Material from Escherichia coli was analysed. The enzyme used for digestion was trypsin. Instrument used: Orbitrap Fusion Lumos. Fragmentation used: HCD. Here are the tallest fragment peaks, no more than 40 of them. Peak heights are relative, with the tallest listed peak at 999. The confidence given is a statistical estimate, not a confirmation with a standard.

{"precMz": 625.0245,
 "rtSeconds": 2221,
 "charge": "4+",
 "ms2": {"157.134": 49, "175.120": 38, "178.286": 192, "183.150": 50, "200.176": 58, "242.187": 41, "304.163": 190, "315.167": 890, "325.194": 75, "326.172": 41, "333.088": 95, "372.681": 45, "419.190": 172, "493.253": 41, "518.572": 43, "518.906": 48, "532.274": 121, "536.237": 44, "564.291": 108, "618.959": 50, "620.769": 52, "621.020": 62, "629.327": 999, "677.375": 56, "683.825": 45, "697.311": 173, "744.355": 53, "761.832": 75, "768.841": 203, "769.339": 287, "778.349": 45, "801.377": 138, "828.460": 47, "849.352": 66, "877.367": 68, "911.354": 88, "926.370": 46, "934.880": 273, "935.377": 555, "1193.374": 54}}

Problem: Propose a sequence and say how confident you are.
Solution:
1. LNHQAISATHC[Carbamidomethyl]C[Carbamidomethyl]E[Methyl]C[Carbamidomethyl]GDPIDER (prob. 0.90)

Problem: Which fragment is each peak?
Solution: y1+ = 175.120 | y2+ = 304.163 | y5++ = 315.167 | int(DPI) = 326.172 | int(C[Carbamidomethyl]GD) = 333.088 | y6++ = 372.681 | y3+ = 419.190 | b4+ = 493.253 | y4+ = 532.274 | b5+ = 564.291 | precursor-NH3++++ = 620.769 | precursor-NH3++++ iso1 = 621.020 | y5+ = 629.327 | b6+ = 677.375 | b12++ = 697.311 | y6+ = 744.355 | b13++ = 768.841 | b13++ iso1 = 769.339 | y7+ = 801.377 | b15++ = 877.367 | b16-NH3++ = 926.370 | b16++ = 934.880 | b16++ iso1 = 935.377

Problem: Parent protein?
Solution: Conjugal transfer protein TraR (AU473_22640, A0AAN1ALQ8), residues 25 to 45; number of other genes with the same peptide: 1.